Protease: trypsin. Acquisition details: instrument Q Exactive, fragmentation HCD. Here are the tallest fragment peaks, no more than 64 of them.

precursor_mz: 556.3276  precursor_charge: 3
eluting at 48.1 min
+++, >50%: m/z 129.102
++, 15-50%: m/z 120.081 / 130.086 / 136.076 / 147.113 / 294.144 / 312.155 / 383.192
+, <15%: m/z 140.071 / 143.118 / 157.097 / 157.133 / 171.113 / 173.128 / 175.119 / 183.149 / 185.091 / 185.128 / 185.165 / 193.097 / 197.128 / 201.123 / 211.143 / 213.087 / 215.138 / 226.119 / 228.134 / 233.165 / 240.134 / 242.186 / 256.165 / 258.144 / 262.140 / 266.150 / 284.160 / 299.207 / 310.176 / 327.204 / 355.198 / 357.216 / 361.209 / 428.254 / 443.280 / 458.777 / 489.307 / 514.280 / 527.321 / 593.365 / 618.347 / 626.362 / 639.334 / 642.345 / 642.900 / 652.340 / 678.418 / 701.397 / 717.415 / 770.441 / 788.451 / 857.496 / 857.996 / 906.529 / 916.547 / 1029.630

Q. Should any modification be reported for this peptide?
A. Yes, cyclisation to pyroglutamate on the N-terminus.

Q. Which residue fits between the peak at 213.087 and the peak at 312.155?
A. The gap is 99.068, which matches valine (V), residue mass 99.068.

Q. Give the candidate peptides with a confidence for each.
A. (-17.03)-QTVAVGVIKAVEKVDK
Conf.: 99%
Lower-ranked matches: none close

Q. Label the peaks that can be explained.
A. y1 at 147.113, y2 at 262.140, y3 at 361.209, y4 at 489.307, y5 at 618.347, y6 at 717.415, y7 at 788.451, y8 at 916.547, y8^2 at 458.777, y9 at 1029.630, y11^2 at 593.365, y12^2 at 642.900, y13^2 at 678.418, b2 at 213.087, b3 at 312.155, b4 at 383.192, y1-H2O at 129.102, y1-NH3 at 130.086, y7-H2O at 770.441, b3-H2O at 294.144, a2 at 185.091, a3 at 284.160, a4 at 355.198, internal AVG at 228.134, internal VGV at 256.165, internal KAV at 299.207, internal VAVG at 327.204, internal VEK at 357.216, internal KAVE at 428.254

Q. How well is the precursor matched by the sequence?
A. Error -3.3 ppm vs. calculated m/z 556.3295.